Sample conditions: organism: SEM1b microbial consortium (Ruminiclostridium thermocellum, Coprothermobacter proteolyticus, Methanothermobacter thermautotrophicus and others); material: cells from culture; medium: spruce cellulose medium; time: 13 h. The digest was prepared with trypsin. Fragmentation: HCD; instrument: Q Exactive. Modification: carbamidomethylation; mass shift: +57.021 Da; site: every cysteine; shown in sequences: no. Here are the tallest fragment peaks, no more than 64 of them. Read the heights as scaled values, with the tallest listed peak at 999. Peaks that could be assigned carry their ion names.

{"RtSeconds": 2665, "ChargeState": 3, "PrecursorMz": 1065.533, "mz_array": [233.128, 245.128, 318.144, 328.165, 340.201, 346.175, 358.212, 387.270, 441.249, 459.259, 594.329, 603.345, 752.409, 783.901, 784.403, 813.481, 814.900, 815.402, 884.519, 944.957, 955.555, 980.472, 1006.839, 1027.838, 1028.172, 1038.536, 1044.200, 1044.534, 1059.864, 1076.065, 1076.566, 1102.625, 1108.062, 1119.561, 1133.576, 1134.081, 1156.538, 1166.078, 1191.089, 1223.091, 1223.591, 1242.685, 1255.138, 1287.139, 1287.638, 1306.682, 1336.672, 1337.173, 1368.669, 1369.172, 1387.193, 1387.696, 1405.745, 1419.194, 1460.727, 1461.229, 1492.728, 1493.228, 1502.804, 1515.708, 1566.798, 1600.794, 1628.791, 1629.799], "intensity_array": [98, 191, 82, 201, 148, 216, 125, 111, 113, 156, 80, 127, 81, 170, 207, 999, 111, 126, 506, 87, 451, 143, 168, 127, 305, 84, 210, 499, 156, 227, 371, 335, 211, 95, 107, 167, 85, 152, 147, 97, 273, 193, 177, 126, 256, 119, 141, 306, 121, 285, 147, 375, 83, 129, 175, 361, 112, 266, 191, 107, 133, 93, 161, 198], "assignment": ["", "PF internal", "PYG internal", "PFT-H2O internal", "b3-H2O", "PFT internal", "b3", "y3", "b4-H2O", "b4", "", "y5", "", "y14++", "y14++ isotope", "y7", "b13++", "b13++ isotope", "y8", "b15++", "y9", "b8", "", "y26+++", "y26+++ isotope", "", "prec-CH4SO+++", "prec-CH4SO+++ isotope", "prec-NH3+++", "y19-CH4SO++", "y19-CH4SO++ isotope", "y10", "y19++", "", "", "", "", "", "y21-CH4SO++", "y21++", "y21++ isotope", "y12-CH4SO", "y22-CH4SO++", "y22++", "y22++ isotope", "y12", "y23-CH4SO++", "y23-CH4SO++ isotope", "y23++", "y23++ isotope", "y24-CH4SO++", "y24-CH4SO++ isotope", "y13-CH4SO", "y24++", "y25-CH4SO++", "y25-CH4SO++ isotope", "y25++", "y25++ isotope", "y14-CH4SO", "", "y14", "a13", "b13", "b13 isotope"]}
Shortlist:
- LPFTYKDDLRDTYPYGM(+15.99)FAAPLSEIVR, very strong
Mods: oxidation on M17 | Intensity explained: 90% | Bonds covered: 15 of 26 | From protein: Phenylacetate-coenzyme A ligase (Cthe_0615, A3DD21) | Position in protein: 61-87 | Observed mass: 3193.577 Da | Order not fixed by the main ion series: L9-Y13, P14-Y15, G16-M17, P21-L22, S23-E24, I25-R27